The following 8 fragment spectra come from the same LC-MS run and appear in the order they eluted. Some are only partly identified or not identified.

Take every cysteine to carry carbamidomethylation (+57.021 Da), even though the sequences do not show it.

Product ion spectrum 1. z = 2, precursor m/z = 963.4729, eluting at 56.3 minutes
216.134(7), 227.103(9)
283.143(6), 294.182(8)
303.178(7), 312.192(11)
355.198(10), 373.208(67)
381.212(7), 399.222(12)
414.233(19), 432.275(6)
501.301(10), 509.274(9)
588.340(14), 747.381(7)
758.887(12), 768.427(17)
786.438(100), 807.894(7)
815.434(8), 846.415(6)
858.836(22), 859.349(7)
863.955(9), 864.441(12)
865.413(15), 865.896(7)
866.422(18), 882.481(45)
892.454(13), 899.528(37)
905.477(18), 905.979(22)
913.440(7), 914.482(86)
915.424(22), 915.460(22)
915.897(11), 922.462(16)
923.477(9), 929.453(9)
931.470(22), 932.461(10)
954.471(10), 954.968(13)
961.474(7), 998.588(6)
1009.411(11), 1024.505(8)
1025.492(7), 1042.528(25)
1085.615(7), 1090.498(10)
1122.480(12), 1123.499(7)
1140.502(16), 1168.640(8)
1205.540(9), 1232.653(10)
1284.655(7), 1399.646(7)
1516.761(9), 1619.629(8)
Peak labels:
mz,ion
373.208,y3 +PEK
501.301,y4 +K
588.340,y5 +S
786.438,y7 +PT
899.528,y8 +L
998.588,y9 +V
1085.615,y10 +S
1232.653,y11 +M[+15.9949]
1399.646,y12 +S[+79.9663]
312.192,b3 +TPL
399.222,b4 +S
1140.502,b10
355.198,y3-H2O
768.427,y7-H2O
882.481,y8-NH3
1516.761,y14-H3PO4
758.887,y14-H3PO4²⁺
815.434,y15-H3PO4²⁺
863.955,y16-H3PO4²⁺
294.182,b3-H2O
381.212,b4-H2O
509.274,b5-H2O
929.453,b9-H3PO4
1009.411,b9-H2O
1042.528,b10-H3PO4
1122.480,b10-H2O
914.482,prec-H3PO4²⁺
931.470,prec-CH4SO²⁺
954.471,prec-H2O²⁺
954.968,prec-NH3²⁺
216.134,int(SK)
227.103,int(PE)
414.233,int(PTSK)
Peptide matches:
  TPLSQS[+79.9663]M[+15.9949]SVLPTSKPEK	95%
Theoretical neutral mass: 1924.9217 Da
Explained intensity: 66%
Bonds covered: 11 of 16

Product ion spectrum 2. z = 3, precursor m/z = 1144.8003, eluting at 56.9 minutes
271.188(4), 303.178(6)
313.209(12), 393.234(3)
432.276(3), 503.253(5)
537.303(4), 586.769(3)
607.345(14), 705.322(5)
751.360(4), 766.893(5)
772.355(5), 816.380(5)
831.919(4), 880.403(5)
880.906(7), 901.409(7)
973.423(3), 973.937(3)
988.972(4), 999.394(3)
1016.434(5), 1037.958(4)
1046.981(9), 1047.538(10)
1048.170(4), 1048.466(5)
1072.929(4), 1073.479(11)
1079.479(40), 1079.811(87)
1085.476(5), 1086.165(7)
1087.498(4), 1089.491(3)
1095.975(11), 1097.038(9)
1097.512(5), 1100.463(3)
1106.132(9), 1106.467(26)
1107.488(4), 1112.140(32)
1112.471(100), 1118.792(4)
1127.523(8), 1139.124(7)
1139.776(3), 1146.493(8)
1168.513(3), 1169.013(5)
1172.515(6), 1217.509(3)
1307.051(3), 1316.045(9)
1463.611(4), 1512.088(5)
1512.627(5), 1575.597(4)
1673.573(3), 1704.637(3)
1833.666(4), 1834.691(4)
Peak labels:
mz,ion
303.178,y3 +GAR
503.253,y5 +AE
999.394,y9
1673.573,y15
1512.088,y28²⁺
313.209,b2 +RR
705.322,b6
1089.491,b10
751.360,b14²⁺
880.403,b16²⁺ +EE
973.423,b18²⁺ +GE
1037.958,b19²⁺ +E
1217.509,b22²⁺ +DED
772.355,y8-H3PO4
901.409,y9-H3PO4
1016.434,y10-H3PO4
1575.597,y15-H3PO4
1704.637,y16-H3PO4
1833.666,y17-H3PO4
1072.929,y20-H3PO4²⁺
393.234,b3-NH3
607.345,b6-H3PO4
1172.515,b11-H2O
586.769,b11-H2O²⁺
766.893,b15-H3PO4²⁺
988.972,b19-H3PO4²⁺
1168.513,b22-H3PO4²⁺
1112.140,prec-H3PO4³⁺
1139.124,prec-NH3³⁺
880.906,b16²⁺ iso1
1112.471,prec-H3PO4³⁺ iso1
1169.013,b22-H3PO4²⁺ iso1
Peptide matches:
  RRPGAS[+79.9663]PTGETPTIEEGEEDEDEAS[+79.9663]EAEGAR	98%
Theoretical neutral mass: 3431.3675 Da
Explained intensity: 47%
Bonds covered: 11 of 30

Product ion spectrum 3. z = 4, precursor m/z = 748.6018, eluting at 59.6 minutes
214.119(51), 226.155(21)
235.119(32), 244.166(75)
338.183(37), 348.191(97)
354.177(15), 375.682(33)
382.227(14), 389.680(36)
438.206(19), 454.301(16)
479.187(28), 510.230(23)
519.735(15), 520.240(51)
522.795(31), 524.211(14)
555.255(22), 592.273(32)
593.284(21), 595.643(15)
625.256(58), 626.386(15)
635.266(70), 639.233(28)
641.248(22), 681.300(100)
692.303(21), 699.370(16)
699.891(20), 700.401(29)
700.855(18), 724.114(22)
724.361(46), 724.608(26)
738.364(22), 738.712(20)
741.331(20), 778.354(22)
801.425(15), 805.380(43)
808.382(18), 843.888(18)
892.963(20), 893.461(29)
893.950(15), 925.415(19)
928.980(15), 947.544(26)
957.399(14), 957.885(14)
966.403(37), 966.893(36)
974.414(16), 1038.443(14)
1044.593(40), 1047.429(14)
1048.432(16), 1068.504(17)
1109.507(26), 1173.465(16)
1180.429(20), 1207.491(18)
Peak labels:
mz,ion
244.166,y2 +PK
454.301,y4 +PL
626.386,y6 +AT
382.227,y7²⁺ +H
947.544,y9 +PS
1044.593,y10 +P
522.795,y10²⁺
892.963,y16²⁺
595.643,y16³⁺
738.364,y20³⁺
1207.491,b9
974.414,b15²⁺
226.155,y2-H2O
681.300,b5-H3PO4
778.354,b6-H3PO4
389.680,b6-H3PO4²⁺
438.206,b7-H3PO4²⁺
519.735,b8-H3PO4²⁺
1109.507,b9-H3PO4
555.255,b9-H3PO4²⁺
843.888,b14-H3PO4²⁺
925.415,b15-H3PO4²⁺
724.114,prec-H3PO4⁴⁺
741.331,int(PSHQQY)
724.361,prec-H3PO4⁴⁺ iso1
724.608,prec-H3PO4⁴⁺ iso2
893.461,y16²⁺ iso1
Peptide matches:
  YREYS[+79.9663]PPYAPSHQQYPPSHATPLPK	99%
Theoretical neutral mass: 2990.3753 Da
Explained intensity: 42%
Bonds covered: 8 of 24

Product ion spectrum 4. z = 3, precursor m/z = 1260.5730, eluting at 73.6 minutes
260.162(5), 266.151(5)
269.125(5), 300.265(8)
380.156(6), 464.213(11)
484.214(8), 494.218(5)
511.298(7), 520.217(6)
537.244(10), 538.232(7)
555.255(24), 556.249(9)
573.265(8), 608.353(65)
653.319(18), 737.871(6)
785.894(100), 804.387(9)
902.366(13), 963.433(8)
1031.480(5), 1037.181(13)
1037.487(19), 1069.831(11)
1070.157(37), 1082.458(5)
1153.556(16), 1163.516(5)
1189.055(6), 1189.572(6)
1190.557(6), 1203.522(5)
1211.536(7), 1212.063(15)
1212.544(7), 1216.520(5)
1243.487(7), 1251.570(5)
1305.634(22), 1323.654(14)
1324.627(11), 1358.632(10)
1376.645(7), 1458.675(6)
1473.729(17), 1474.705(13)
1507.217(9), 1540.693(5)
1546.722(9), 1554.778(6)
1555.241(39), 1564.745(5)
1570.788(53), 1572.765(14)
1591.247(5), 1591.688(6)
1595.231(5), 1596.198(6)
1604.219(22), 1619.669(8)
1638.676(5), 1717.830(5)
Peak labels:
mz,ion
511.298,y5
608.353,y6 +P
1305.634,y13
653.319,y13²⁺
1473.729,y15 +PA
1570.788,y16 +P
785.894,y16²⁺
1717.830,y17 +F
1153.556,y23²⁺
1189.055,y24²⁺ +A
1323.654,y27²⁺ +PTA
1604.219,y32²⁺
573.265,b7
1190.557,y12-H2O
1031.480,y21-H2O²⁺
1546.722,y31-H2O²⁺
1555.241,y32-H3PO4²⁺
1595.231,y32-H2O²⁺
484.214,b6-H2O
555.255,b7-H2O
1376.645,b16-H3PO4
266.151,int(APP)
Peptide matches:
  AGQGTSAPPEAS[+79.9663]PTAAPESSTSFPPAPTSGMSHPPPAAR	85%
  something unlisted	15%
Theoretical neutral mass: 3778.6934 Da
Explained intensity: 56%
Bonds covered: 10 of 38

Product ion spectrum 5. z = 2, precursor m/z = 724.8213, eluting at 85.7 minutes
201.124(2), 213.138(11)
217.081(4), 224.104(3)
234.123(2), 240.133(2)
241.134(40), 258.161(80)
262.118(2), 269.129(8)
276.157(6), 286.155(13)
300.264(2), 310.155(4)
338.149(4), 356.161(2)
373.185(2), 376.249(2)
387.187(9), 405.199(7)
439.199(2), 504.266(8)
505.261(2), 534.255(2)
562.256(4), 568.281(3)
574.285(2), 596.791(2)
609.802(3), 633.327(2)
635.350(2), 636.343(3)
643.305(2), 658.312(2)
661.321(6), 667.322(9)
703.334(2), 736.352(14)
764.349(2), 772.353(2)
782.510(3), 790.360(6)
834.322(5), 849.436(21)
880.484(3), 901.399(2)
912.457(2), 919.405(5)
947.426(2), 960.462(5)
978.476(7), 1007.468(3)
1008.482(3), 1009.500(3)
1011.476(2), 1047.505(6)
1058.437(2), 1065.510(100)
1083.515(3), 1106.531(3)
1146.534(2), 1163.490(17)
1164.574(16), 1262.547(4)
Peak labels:
mz,ion
276.157,y2 +EK
405.199,y3 +E
504.266,y4 +V
667.322,y5 +Y
834.322,y6 +S[+79.9663]
947.426,y7 +L
1163.490,y9 +SE
1262.547,y10 +V
286.155,b2 +WV
373.185,b3 +S
387.187,y3-H2O
736.352,y6-H3PO4
849.436,y7-H3PO4
978.476,y8-H3PO4
1058.437,y8-H2O
1065.510,y9-H3PO4
1164.574,y10-H3PO4
258.161,a2
217.081,int(SE)
Peptide matches:
  WVSELS[+79.9663]YVEEK	99%
Theoretical neutral mass: 1447.6272 Da
Explained intensity: 65%
Bonds covered: 9 of 10

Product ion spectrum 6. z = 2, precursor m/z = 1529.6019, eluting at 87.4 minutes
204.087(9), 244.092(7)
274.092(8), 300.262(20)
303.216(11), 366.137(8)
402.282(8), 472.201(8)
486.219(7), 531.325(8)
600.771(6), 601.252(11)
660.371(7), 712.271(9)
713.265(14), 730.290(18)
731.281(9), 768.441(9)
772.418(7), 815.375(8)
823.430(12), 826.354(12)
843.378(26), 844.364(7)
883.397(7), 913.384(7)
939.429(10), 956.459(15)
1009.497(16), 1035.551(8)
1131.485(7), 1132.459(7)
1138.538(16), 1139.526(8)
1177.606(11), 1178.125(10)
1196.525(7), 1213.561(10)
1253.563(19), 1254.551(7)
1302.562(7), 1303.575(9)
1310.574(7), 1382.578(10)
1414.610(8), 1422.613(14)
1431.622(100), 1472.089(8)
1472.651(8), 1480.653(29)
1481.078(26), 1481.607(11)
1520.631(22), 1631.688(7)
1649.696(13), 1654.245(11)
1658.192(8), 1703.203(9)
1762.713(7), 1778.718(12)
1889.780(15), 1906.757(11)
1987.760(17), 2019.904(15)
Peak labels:
mz,ion
303.216,y2 +RK
402.282,y3 +V
531.325,y4 +E
660.371,y5 +E
823.430,y6 +Y
1009.497,y8 +GE
1138.538,y9 +E
1253.563,y10 +D
1472.089,y23²⁺
472.201,b4
601.252,b5 +E
730.290,b6 +E
843.378,b7 +L
956.459,b8 +I
1213.561,b10 +QE
713.265,b6-NH3
826.354,b7-NH3
939.429,b8-NH3
1196.525,b10-NH3
815.375,a7
486.219,int(ELNE)
Peptide matches:
  DELNEELIQEES[+79.9663]S[+79.9663]EDEGEYEEVRK	99%
Theoretical neutral mass: 3057.1901 Da
Explained intensity: 32%
Bonds covered: 15 of 23

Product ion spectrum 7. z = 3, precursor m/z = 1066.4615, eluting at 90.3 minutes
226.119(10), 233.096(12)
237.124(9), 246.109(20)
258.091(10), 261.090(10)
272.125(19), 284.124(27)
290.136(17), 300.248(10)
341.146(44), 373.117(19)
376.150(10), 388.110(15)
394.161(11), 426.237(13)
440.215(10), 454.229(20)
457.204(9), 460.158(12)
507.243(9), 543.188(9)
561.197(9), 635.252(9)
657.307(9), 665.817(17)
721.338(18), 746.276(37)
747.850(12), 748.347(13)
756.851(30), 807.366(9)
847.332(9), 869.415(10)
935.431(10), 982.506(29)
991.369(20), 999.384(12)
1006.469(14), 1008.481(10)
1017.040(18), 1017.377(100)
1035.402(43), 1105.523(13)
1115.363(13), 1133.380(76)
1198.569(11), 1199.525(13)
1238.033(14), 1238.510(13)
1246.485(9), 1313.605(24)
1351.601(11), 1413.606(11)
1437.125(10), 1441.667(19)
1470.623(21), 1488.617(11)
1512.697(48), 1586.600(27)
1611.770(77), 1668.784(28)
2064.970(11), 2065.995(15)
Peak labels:
mz,ion
388.110,y3 +TS[+79.9663]T
1133.380,y10
1246.485,y11 +I
1586.600,y15
394.161,b3 +YTE
507.243,b4 +L
869.415,b8
982.506,b9 +I
1198.569,b11 +SE
1313.605,b12 +D
657.307,b12²⁺
1441.667,b13 +Q
721.338,b13²⁺
1512.697,b14 +A
756.851,b14²⁺
1611.770,b15 +V
1668.784,b16 +G
2064.970,b20
290.136,y3-H3PO4
1035.402,y10-H3PO4
1115.363,y10-H2O
1488.617,y15-H3PO4
376.150,b3-H2O
747.850,b14-H2O²⁺
748.347,b14-NH3²⁺
237.124,a2
226.119,int(GPA)
246.109,int(STG)
258.091,int(PC)
284.124,int(PAD)
341.146,int(GPAD)
373.117,int(PCD)
561.197,int(PCDST)
Peptide matches:
  YTELPHGAISEDQAVGPADIPCDSTGQTS[+79.9663]T	50%
  YTELPHGAISEDQAVGPADIPCDSTGQT[+79.9663]ST	30%
  something unlisted	20%
The doubt is over which residue is modified.

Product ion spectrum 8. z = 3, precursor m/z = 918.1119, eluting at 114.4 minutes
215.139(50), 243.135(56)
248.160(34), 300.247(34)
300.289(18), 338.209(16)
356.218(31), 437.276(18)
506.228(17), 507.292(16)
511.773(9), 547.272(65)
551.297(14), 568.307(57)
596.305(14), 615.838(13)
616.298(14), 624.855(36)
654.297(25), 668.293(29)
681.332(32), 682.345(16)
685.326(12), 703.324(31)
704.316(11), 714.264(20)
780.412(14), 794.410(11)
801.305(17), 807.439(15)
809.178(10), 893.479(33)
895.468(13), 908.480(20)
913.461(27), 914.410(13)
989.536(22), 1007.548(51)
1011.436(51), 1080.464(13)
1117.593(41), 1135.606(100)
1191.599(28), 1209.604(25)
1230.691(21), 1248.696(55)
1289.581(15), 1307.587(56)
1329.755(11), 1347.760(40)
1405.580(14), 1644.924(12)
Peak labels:
mz,ion
248.160,y2 +TK
547.272,y5 +PSD
714.264,y6 +S[+79.9663]
801.305,y7 +S
1011.436,y9 +PL
506.228,y9²⁺
1405.580,y13
243.135,b2 +EL
356.218,b3 +L
807.439,b7
908.480,b8 +T
1007.548,b9 +V
1135.606,b10 +Q
568.307,b10²⁺
1248.696,b11 +L
624.855,b11²⁺
1347.760,b12 +V
616.298,y6-H3PO4
703.324,y7-H3PO4
913.461,y9-H3PO4
1080.464,y10-H3PO4
1307.587,y13-H3PO4
654.297,y13-H3PO4²⁺
914.410,y17-NH3²⁺
338.209,b3-H2O
437.276,b4-H2O
989.536,b9-H2O
1117.593,b10-H2O
1230.691,b11-H2O
615.838,b11-H2O²⁺
1329.755,b12-H2O
215.139,a2
Peptide matches:
  ELLVSQHTVQLVGGLS[+79.9663]PLSS[+79.9663]PSDTK	95%
Theoretical neutral mass: 2751.3133 Da
Explained intensity: 74%
Bonds covered: 13 of 24

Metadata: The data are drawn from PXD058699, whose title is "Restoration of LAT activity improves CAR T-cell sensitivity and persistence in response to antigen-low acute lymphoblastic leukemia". Species: Homo sapiens. Conditions of this sample: strain: Jurkat (CD22BBz CAR clone) co-incubated with NALM6; material: cells; time: 15 min co-incubation; extract: phosphopeptides (TiO2 and Fe-NTA enrichment); fraction: high pH fraction 5. The digestion used trypsin. How were the spectra acquired? On Q Exactive HF-X, using HCD.